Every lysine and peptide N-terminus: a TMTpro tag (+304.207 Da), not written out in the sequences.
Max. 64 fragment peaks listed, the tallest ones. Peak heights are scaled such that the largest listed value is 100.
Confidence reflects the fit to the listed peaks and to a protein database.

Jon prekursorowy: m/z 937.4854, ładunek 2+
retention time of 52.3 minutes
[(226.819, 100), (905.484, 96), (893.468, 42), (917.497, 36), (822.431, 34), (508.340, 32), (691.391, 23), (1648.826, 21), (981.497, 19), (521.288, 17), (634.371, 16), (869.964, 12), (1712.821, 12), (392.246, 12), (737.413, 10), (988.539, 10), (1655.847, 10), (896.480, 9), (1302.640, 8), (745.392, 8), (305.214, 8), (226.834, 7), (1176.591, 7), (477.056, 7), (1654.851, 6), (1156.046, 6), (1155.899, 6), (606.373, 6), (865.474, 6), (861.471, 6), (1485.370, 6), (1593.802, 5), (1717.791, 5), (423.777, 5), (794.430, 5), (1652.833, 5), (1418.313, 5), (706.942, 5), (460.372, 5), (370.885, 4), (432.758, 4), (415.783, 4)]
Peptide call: SELGMAPM[+15.9949]NDGK
P(correct): 0.99
Formula: C66[13C]14H134N16[15N]4O26S2
Intensity explained: 58%
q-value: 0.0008
Protein match: Ribosome-recycling factor (frr, P61302)
Measured neutral mass: 1872.956 Da
Fragment annotation:
[(226.819, 100) [?], (905.484, 96) [prec-CH4SO(2+)], (893.468, 42) [b6], (917.497, 36) [y6-CH4SO], (822.431, 34) [b5], (508.340, 32) [y2], (691.391, 23) [b4], (1648.826, 21) [?], (981.497, 19) [y6], (521.288, 17) [b2], (634.371, 16) [b3], (869.964, 12) [?], (1712.821, 12) [?], (392.246, 12) [b1], (737.413, 10) [y4], (988.539, 10) [y7-CH4SO], (1655.847, 10) [?], (896.480, 9) [?], (1302.640, 8) [?], (745.392, 8) [?], (305.214, 8) [tag ion], (226.834, 7) [?], (1176.591, 7) [y9-CH4SO], (477.056, 7) [?], (1654.851, 6) [?], (1156.046, 6) [?], (1155.899, 6) [?], (606.373, 6) [a3], (865.474, 6) [a6], (861.471, 6) [?], (1485.370, 6) [?], (1593.802, 5) [?], (1717.791, 5) [?], (423.777, 5) [?], (794.430, 5) [?], (1652.833, 5) [?], (1418.313, 5) [?], (706.942, 5) [?], (460.372, 5) [?], (370.885, 4) [?], (432.758, 4) [?], (415.783, 4) [?]]

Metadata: The sample was sourced from Bdellovibrio bacteriovorus HD100. Conditions of this sample: strain: HD100 and K-12 MG1655; material: cell pellet; genotype: wild type; medium: Ca/HEPES buffer. The protease used was trypsin. For these measurements the instrument was Orbitrap Fusion Lumos.